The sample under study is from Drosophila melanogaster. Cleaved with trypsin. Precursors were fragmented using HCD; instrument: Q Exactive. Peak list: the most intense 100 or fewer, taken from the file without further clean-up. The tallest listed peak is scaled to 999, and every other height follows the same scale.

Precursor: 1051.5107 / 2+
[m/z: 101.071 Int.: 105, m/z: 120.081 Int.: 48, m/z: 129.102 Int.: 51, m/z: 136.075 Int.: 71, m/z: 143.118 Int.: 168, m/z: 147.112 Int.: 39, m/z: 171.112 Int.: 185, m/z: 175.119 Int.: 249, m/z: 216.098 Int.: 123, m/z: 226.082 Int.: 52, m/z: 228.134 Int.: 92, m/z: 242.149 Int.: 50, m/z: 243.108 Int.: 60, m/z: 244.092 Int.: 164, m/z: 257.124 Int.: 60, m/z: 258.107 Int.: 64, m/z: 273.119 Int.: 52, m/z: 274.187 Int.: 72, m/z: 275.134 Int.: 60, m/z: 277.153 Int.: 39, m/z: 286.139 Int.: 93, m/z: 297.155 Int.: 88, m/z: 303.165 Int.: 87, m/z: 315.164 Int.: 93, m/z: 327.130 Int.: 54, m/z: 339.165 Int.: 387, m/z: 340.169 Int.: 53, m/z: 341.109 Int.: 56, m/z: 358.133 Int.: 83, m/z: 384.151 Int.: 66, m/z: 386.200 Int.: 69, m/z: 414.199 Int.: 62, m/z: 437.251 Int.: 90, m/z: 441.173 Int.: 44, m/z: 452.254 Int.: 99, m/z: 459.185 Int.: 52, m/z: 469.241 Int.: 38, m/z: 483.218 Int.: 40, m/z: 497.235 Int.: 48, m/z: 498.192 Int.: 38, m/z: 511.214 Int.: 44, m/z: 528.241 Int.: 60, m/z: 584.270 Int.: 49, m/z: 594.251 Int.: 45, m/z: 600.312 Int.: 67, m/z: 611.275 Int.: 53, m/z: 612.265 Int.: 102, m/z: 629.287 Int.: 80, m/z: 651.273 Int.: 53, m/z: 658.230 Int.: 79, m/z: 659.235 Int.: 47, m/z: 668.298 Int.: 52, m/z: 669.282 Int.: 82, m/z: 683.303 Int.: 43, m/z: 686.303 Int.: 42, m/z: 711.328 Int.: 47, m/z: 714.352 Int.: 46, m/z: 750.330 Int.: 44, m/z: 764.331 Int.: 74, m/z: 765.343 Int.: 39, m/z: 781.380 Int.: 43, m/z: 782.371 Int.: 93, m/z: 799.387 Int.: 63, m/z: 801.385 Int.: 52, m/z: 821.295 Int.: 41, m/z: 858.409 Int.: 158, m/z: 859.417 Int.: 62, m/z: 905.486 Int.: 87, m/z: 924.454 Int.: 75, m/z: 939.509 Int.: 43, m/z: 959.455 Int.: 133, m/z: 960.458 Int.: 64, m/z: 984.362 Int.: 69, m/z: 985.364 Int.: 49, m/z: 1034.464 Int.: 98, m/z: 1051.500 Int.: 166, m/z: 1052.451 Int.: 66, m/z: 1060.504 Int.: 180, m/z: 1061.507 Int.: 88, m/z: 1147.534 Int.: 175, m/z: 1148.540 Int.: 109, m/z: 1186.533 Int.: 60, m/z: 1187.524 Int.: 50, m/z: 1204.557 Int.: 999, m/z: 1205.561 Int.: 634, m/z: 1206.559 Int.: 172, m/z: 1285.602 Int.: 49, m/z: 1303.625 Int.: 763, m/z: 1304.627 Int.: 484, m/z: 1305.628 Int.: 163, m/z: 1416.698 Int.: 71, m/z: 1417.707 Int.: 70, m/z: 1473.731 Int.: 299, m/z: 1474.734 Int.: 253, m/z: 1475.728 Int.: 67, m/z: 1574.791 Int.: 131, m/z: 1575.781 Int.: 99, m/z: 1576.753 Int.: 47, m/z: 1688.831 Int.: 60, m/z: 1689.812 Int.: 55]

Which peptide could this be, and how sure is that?
1) AVDQNTGIVGSTTGSNYYVR	confident

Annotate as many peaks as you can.
101.071: immonium Q, 136.075: immonium Y, 143.118: a(2), 171.112: b(2), 175.119: y(1), 216.098: internal-NT, 243.108: internal-QN, 244.092: internal-DQ, 273.119: internal-NTG, 274.187: y(2), 286.139: b(3), 358.133: internal-DQN, 386.200: a(4), 414.199: b(4), 437.251: y(3), 441.173: internal-NYY, 459.185: internal-DQNT, 511.214: b(5)-NH3, 528.241: b(5), 600.312: y(4), 611.275: b(6)-H2O, 612.265: b(6)-NH3, 629.287: b(6), 668.298: b(7)-H2O, 669.282: b(7)-NH3, 686.303: b(7), 714.352: y(5), 781.380: b(8)-H2O, 782.371: b(8)-NH3, 799.387: b(8), 801.385: y(6), 858.409: y(7), 859.417: y(7) M+1, 959.455: y(8), 960.458: y(8) M+1, 1060.504: y(9), 1061.507: y(9) M+1, 1147.534: y(10), 1148.540: y(10) M+1, 1204.557: y(11), 1205.561: y(11) M+1, 1206.559: y(11) M+2, 1303.625: y(12), 1304.627: y(12) M+1, 1305.628: y(12) M+2, 1416.698: y(13), 1417.707: y(13) M+1, 1473.731: y(14), 1474.734: y(14) M+1, 1475.728: y(14) M+2, 1574.791: y(15), 1688.831: y(16)